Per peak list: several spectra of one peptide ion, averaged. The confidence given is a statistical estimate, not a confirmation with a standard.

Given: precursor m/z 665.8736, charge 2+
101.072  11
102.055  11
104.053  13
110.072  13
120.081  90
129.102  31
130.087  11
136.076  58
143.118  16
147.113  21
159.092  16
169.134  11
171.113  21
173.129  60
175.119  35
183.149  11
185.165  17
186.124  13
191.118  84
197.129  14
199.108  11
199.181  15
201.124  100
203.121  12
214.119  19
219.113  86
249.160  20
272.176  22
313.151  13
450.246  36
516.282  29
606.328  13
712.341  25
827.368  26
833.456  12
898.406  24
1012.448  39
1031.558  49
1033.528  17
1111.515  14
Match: SLVPTNIVASMAK
How sure: fairly high, 90%
Molecular formula: C58H103N15O18S | Share of listed intensity explained: 31% | Organism: Escherichia coli
Marked peaks:
104.053: immonium M
129.102: y1-H2O
130.087: y1-NH3
147.113: y1
173.129: a2
201.124: b2
313.151: internal-PTN
516.282: y10++
606.328: y6
833.456: y8
1031.558: y10

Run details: The sample was sourced from Escherichia coli. Fragmentation type: HCD.